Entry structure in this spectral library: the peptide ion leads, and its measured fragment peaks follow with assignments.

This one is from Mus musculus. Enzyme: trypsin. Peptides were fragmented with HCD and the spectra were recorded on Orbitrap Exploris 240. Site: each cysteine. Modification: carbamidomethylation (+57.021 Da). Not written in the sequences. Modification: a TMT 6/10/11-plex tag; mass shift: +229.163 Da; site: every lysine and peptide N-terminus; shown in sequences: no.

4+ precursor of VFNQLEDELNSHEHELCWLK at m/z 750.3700
110.070 <67> = Imm-H
120.079 <44> = Imm-F
135.503 <10>
159.089 <26> = Imm-W
180.176 <9>
183.973 <12>
188.486 <10>
228.106 <57>
230.167 <41> = intact tag
245.073 <12> = ED internal
248.177 <32>
267.104 <19> = HE internal
270.541 <11>
286.381 <9>
295.674 <13>
319.150 <10>
329.233 <50> = b1
359.383 <10>
359.704 <10>
376.269 <99> = y1
385.220 <12>
443.786 <10>
455.245 <10>
476.300 <45> = b2
489.352 <69> = y2
519.494 <13>
532.745 <10>
561.347 <16>
590.340 <76> = b3
607.368 <22>
635.301 <12>
675.426 <49> = y3
684.376 <36>
686.380 <32>
690.401 <18> = a4
718.395 <100> = b4
835.459 <31> = y4
948.543 <22> = y5
1020.477 <11>
1026.470 <13>
1063.417 <13>
1075.550 <12> = b7
1077.574 <23> = y6
1205.595 <13>
1214.636 <14> = y7
1343.711 <20>
1346.716 <15>
1509.344 <11>
2422.336 <11>
Conf.: confident, 99%

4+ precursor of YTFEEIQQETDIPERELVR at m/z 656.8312
112.085 <4> = Imm-R-NH3
120.079 <23> = Imm-F
136.074 <6> = Imm-Y
158.090 <4> = y1-NH3
175.116 <37> = y1
195.073 <7>
197.125 <7>
212.100 <5>
213.084 <4>
217.078 <4> = TD internal
228.104 <8>
230.110 <4>
230.166 <15> = intact tag
239.110 <4>
240.094 <13>
241.078 <9>
336.706 <8> = y5^2
365.233 <4> = a1
366.171 <4>
376.270 <8>
387.265 <5> = y3
393.228 <13> = b1
441.239 <13> = y7-NH3^2
449.752 <24> = y7^2
456.165 <4>
476.263 <5> = b2-H2O
494.273 <31> = b2
506.293 <91> = y8^2
516.304 <8> = y4
532.268 <4>
563.805 <7> = y9^2
584.220 <7>
595.011 <4>
597.318 <5>
613.344 <11> = a3
614.326 <23> = y10^2
629.865 <6>
641.339 <42> = b3
669.844 <6> = y11-H2O^2
678.848 <26> = y11^2
724.387 <4> = PERELV internal
733.872 <5> = y12-H2O^2
734.365 <19> = y12-NH3^2
742.385 <17> = a4
742.875 <33> = y12^2
743.919 <6>
770.379 <77> = b4
784.419 <7> = y6-NH3
789.385 <10>
797.899 <9> = y13-H2O^2
798.392 <30> = y13-NH3^2
806.904 <13> = y13^2
837.472 <4>
838.465 <11>
856.474 <6>
863.448 <5> = y14^2
871.424 <27> = a5
881.469 <43> = y7-NH3
898.495 <4> = y7
899.420 <100> = b5
984.506 <4> = a6
994.553 <6> = y8-NH3
1011.578 <4> = y8
1012.503 <13> = b6
Conf.: confident, 99%

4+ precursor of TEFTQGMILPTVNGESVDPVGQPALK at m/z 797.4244
113.833 <2>
120.079 <3> = Imm-F
141.100 <6> = PA-CO internal
169.095 <7> = PA internal
169.131 <11> = PV-CO internal
171.110 <4> = PT-CO internal
172.069 <2> = NG internal
181.094 <9> = PT-H2O internal
186.084 <4> = QG internal
197.125 <8> = PV internal
199.104 <7> = PT internal
228.100 <3>
230.166 <10> = intact tag
254.146 <4> = PVG internal
271.172 <5>
280.161 <5> = PTV-H2O internal
298.171 <3> = PTV internal
301.109 <4> = NGE internal
302.129 <3> = SVD internal
312.150 <2> = VDP internal
329.224 <11> = y4^2
331.213 <2> = b1
345.682 <5>
371.113 <2>
376.270 <23> = y1
382.202 <6> = PVGQ internal
384.246 <2>
409.710 <6>
412.214 <4> = PTVN internal
418.715 <2>
447.225 <20>
460.254 <6> = b2
489.352 <23> = y2
560.388 <17> = y3
580.263 <3>
598.275 <5> = PTVNGE internal
602.231 <3>
607.319 <11> = b3
656.435 <4>
657.439 <100> = y4
667.294 <4>
685.301 <4>
690.353 <4> = b4-H2O
708.363 <12> = b4
768.469 <4> = y5-NH3
785.494 <4> = y5
808.426 <2> = a5
818.410 <3> = b5-H2O
825.488 <4> = y6-NH3
836.422 <11> = b5
842.516 <19> = y6
881.385 <3>
882.376 <3>
893.441 <66> = b6
899.395 <12>
941.581 <2> = y7
996.486 <17> = a7
1012.480 <3>
1024.479 <64> = b7
1038.634 <21> = y8
1109.567 <5> = a8
1137.561 <29> = b8
1153.658 <5> = y9
1250.642 <21> = b9
Conf.: confident, 99%

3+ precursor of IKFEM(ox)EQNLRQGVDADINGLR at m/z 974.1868
110.070 <4>
112.085 <4> = Imm-R-NH3
115.085 <4>
138.053 <9>
158.090 <4> = y1-NH3
159.131 <5>
168.063 <4>
175.116 <25> = y1
188.157 <3>
228.101 <9>
230.166 <25> = intact tag
248.177 <9>
315.254 <4> = a1
343.249 <5> = b1
376.270 <6>
442.234 <6> = y4-NH3
459.260 <3> = y4
555.317 <3> = y5-NH3
572.342 <51> = y5
658.874 <3>
672.504 <3> = a2
700.501 <6> = b2
715.890 <5>
716.396 <7>
724.398 <3>
758.402 <39> = y7
762.400 <4>
819.575 <5> = a3
834.927 <7> = y15^2
873.428 <4> = y8
894.802 <4>
900.474 <3>
924.170 <8>
924.501 <23>
940.965 <4>
941.831 <6>
947.176 <7>
952.846 <38> = precursor-CH4SO^3
953.097 <3>
953.181 <100> = precursor-CH4SO^3 iso1
969.508 <4>
972.489 <3> = y9
976.606 <7> = b4
1005.487 <3>
1029.514 <10> = y10
1050.070 <6>
1050.573 <14>
1107.608 <4>
1143.100 <12>
1143.599 <19>
1157.571 <8> = y11
1175.599 <4>
1188.686 <4> = b6-CH4SO
1257.646 <4>
1272.154 <3>
1285.672 <5>
1307.687 <6>
1332.687 <4>
1333.685 <7>
1341.197 <4>
1341.696 <13>
1349.704 <7>
1350.206 <26>
1941.994 <5>
Conf.: probable, 90%